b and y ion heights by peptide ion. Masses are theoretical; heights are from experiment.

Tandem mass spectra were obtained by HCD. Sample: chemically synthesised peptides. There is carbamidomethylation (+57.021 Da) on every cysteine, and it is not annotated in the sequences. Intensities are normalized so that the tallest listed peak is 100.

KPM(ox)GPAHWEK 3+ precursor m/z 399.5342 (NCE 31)
[534.75, 100] [y9++]|[462.23, 55] [y3]|[147.11, 42] [y1]|[824.40, 35] [y7]|[300.15, 26] [y4++]|[430.21, 25] [b4]|[598.30, 23] [b6]|[525.74, 22] [b9++]
[368.18, 20] [b7++]|[599.29, 19] [y4]|[486.22, 13] [y8++]|[412.71, 12] [y7++]|[276.16, 11] [y2]|[461.22, 10] [b8++]|[971.44, 10] [y8]|[384.20, 9] [y6++]
[735.36, 9] [b7]|[670.33, 9] [y5]|[373.19, 7] [b3]|[767.38, 7] [y6]|[226.15, 5] [b2]|[215.61, 4] [b4++]|[921.44, 3] [b8]|[264.14, 2] [b5++]
[231.62, 2] [y3++]

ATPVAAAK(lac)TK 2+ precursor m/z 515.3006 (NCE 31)
[661.39, 100] [y6]|[429.26, 98] [y8++]|[590.35, 35] [y5]|[857.51, 32] [y8]|[760.46, 29] [y7]|[173.09, 17] [b2]|[147.11, 14] [y1]|[519.31, 13] [y4]
[448.28, 12] [y3]|[248.16, 6] [y2]|[369.21, 5] [b4]|[270.14, 4] [b3]|[440.25, 3] [b5]|[479.78, 2] [y9++]

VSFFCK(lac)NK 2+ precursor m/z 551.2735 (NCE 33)
[461.27, 100] [y3]|[187.11, 84] [b2]|[147.11, 81] [y1]|[261.16, 53] [y2]|[334.18, 18] [b3]|[621.30, 10] [y4]|[955.43, 9] [b7]

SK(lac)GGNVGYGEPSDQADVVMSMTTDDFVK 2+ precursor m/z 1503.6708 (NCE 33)
[288.16, 100] [b2]|[1273.58, 99] [y11]|[623.30, 82] [y5]|[825.40, 80] [y7]

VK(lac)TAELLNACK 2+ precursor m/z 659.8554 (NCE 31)
[300.19, 100] [b2]|[401.24, 24] [b3]|[147.11, 17] [y1]|[601.32, 13] [b5]|[414.25, 1] [b7++]|[827.49, 1] [b7]|[847.43, 1] [y7]|[1012.57, 1] [b9]
[307.14, 1] [y2]|[301.16, 1] [b5++]|[492.22, 1] [y4]|[378.18, 1] [y3]|[506.79, 1] [b9++]|[941.53, 1] [b8]